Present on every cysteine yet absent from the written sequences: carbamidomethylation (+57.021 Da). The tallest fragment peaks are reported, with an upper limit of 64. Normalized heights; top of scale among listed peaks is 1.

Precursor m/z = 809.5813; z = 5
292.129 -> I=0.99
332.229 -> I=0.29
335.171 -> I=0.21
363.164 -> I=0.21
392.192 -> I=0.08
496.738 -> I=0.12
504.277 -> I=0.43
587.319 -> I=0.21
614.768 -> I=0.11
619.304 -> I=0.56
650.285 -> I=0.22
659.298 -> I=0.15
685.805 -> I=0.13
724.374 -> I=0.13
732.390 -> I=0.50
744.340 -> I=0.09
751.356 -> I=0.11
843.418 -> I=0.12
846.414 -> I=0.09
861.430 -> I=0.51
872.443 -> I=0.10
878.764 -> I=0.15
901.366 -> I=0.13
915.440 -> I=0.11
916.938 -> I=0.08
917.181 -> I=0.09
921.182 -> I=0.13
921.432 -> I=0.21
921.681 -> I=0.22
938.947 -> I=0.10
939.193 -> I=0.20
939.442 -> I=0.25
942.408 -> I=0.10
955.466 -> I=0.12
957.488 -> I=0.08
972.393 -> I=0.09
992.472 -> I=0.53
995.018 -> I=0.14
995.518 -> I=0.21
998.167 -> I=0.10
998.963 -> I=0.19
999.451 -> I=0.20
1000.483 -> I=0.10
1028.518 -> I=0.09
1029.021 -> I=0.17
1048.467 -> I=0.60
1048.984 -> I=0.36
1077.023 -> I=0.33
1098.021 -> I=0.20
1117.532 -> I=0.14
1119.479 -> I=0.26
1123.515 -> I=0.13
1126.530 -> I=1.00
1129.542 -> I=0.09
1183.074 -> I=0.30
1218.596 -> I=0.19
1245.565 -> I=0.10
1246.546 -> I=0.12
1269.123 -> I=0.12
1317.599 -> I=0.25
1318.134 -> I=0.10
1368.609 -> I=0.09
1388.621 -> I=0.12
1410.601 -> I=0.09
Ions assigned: y3 (332.229), y5 (504.277), y6 (619.304), y7 (732.390), y8 (861.430), y9 (992.472), y9++ (496.738), y10 (1123.515), y13 (1368.609), y17++ (942.408), y20++ (1098.021), y21++ (1126.530), y21+++ (751.356), y22++ (1183.074), y23++ (1218.596), y24++ (1269.123), y24+++ (846.414), y25+++ (878.764), b3 (292.129), b4 (363.164), b13 (1410.601), y8-H2O (843.418), y21-H2O++ (1117.532), a4 (335.171), int. PKVDF (587.319)
Peptide candidates:
* AGYAGEDCPKVDFPTAIGVVLERDDGSTMMEIDGDKGK (high)
Mods: only the fixed ones | Molecular formula: C171H271N45O62S3 | Monoisotopic mass: 4042.8598 Da | Mass error: +2.5 ppm | Matched intensity: 54% | Bond coverage: 17 of 37 | From protein: Actin-like protein 6A (Actl6a, Q9Z2N8) | Protein positions: 25-62 | Organism: Mus musculus | Measured neutral mass: 4042.870 Da | Order not fixed by the main ion series: A1-Y3, G5-F13, V19-L21, E22-D25, G26-T28, G34-D35, K36-K38

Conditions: The sample was prepared from Mus musculus. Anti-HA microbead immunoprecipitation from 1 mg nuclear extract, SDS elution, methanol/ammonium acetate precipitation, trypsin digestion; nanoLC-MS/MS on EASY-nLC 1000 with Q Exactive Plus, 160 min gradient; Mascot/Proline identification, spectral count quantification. Recorded for this sample: strain: E14TG2a embryonic stem cells; material: nuclear extract; genotype: 3xHA-E2F6 expressing; treatment: anti-HA immunoprecipitation. Recorded on Q Exactive Plus.